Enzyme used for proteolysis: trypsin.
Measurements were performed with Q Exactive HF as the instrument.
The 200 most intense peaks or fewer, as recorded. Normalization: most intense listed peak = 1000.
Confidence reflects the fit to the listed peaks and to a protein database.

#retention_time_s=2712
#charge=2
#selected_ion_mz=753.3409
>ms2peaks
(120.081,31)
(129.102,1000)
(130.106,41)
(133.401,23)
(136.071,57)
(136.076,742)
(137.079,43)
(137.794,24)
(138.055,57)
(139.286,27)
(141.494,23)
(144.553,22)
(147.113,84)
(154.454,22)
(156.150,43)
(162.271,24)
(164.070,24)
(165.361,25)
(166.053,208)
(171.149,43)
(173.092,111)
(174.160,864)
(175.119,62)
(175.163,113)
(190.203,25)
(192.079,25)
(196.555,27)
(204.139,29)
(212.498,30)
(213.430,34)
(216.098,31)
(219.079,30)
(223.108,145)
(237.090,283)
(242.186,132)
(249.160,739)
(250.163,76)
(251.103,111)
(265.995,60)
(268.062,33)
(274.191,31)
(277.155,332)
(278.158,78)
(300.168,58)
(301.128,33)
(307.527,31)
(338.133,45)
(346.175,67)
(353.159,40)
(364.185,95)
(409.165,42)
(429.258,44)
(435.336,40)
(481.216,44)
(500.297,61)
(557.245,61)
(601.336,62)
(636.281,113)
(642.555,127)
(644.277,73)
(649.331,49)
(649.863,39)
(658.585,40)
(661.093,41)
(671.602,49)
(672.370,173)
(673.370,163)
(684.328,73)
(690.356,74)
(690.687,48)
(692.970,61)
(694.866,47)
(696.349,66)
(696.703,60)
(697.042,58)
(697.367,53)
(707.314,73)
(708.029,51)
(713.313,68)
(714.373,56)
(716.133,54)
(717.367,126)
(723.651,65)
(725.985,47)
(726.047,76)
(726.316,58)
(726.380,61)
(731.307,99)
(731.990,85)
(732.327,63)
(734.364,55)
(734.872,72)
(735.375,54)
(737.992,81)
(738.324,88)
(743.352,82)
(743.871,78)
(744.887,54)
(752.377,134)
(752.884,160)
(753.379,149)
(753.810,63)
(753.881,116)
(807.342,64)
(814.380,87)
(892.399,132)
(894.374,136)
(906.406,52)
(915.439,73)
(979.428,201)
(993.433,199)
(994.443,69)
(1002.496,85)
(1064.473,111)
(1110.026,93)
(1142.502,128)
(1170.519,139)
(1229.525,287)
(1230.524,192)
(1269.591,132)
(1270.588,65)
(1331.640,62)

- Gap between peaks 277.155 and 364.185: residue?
  gap=87.030; residue=serine (S); residue mass=87.032

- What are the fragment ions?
  166.053	y1
237.090	y2
636.281	y5
892.399	y8
979.428	y9
1142.502	y10
1229.525	y11
277.155	b2
364.185	b3
1170.519	b10
1269.591	b11
173.092	y2-CH4SO
219.079	y2-H2O
481.216	y9-H2O^2+
346.175	b3-H2O
249.160	a2
216.098	internal SGA
338.133	internal SYS
136.076	Y immonium
137.079	Y immonium isotope
250.163	a2 isotope
278.158	b2 isotope
1230.524	y11 isotope
1270.588	b11 isotope

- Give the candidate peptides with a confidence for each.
  YLSYSGAQHYVAM(+15.99)
How sure: very high
Lower-ranked matches: nothing close

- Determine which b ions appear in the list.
  b2, b3, b10 and b11.

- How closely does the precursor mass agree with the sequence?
  Taking 753.3401 as the calculated m/z, the error equals +1.0 ppm.